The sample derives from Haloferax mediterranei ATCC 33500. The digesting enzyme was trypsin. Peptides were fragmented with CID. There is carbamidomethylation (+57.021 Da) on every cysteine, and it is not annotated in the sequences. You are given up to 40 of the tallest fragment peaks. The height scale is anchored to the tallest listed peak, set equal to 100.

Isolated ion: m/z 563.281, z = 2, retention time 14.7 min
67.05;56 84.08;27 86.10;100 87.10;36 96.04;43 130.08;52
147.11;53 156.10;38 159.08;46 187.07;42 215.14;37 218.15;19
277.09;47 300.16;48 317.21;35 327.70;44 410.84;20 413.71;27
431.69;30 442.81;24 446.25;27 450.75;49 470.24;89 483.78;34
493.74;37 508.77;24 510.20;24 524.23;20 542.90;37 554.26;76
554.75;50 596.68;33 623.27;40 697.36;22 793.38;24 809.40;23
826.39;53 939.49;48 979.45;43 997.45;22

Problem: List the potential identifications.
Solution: ADLENHEVAK
Posterior probability: 99%
Also possible: none found

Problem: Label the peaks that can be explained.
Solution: 86.10 Imm-L/I, 130.08 y1-NH3, 147.11 y1, 159.08 a2, 187.07 b2, 218.15 y2, 300.16 b3, 317.21 y3, 413.71 y7 2+, 470.24 y8 2+, 510.20 internal ENHE, 697.36 y6, 826.39 y7, 939.49 y8, 979.45 b9

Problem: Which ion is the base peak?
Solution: At m/z 86.10: Imm-L/I, corresponding to the immonium ion of leucine or isoleucine.